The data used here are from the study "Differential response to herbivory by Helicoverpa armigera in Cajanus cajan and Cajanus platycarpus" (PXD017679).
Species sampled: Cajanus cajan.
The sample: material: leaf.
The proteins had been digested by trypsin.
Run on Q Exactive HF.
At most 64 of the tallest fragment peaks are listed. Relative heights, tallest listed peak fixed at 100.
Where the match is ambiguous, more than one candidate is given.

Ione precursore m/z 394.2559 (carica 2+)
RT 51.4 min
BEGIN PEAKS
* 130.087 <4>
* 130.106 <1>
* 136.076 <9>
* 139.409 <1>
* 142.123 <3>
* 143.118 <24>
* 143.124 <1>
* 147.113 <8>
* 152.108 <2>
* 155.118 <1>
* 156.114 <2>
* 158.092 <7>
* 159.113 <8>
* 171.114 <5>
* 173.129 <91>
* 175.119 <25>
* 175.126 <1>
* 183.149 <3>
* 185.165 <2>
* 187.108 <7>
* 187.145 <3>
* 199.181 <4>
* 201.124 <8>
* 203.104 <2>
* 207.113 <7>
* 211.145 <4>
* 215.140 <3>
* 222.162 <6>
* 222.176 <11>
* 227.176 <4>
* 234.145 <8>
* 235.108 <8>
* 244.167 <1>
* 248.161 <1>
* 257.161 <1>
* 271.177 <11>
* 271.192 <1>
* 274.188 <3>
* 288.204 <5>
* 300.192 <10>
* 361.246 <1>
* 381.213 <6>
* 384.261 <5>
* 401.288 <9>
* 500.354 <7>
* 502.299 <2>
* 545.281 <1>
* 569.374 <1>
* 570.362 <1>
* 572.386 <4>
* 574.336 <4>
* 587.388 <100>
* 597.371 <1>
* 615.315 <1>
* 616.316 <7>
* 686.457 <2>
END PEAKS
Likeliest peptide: TVSVILR (confidence 0.99)
Mods: none; Mass error: +1.2 ppm; Intensity explained: 66%; Backbone bonds with an ion: 6 of 6; Measured neutral mass: 786.497 Da; Stretches of unproven order: none
Peak assignments:
mz,ion
158.09,y(1)-NH3
159.11,int(VS-CO)
173.13,a(2)
175.12,y(1)
187.11,int(VS)
199.18,int(IL-CO)
201.12,b(2)
227.18,int(IL)
271.18,y(2)-NH3
288.20,y(2)
300.19,int(SVI)
384.26,y(3)-NH3
401.29,y(3)
500.35,y(4)
569.37,y(5)-H2O
570.36,y(5)-NH3
587.39,y(5)
686.46,y(6)